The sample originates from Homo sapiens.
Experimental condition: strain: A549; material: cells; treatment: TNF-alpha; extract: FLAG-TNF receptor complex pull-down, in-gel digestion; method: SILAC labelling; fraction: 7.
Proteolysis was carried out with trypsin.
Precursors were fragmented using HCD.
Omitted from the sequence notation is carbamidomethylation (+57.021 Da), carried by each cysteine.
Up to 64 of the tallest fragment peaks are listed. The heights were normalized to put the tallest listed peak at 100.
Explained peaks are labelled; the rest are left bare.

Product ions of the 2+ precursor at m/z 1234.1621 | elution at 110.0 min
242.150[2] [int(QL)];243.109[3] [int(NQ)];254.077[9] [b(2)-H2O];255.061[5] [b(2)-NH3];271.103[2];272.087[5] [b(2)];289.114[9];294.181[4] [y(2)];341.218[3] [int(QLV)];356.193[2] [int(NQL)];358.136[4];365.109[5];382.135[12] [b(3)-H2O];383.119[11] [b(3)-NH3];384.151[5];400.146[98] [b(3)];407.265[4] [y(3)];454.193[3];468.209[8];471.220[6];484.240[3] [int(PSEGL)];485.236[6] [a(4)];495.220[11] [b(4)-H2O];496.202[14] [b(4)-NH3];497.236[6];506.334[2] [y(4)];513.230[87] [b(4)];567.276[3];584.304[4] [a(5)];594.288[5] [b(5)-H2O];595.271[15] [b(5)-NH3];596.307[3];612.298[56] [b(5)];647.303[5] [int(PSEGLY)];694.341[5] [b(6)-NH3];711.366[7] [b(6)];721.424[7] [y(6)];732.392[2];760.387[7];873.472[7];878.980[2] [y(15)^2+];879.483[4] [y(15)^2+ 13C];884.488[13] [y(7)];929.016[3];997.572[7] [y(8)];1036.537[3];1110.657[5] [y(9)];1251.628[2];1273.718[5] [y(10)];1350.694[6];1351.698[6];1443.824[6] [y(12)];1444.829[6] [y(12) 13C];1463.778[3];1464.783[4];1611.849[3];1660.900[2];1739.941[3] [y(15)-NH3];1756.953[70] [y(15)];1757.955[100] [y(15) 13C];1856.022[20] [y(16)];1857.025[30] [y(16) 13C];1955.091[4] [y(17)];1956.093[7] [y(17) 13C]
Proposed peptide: [Acetyl]-DNQLVVPSEGLYLIYSQVLFK
Confidence in the match: 99%
Runners-up: nothing close
Chemical formula: C116H179N25O34 | Error: +2.0 ppm | Cleavages seen: 14 of 20 | Organism: Homo sapiens | Measured neutral mass: 2466.310 Da | Order not shown by the fragments: D1-N2, P7-E9, G10-L11, S16-Q17, F20-K21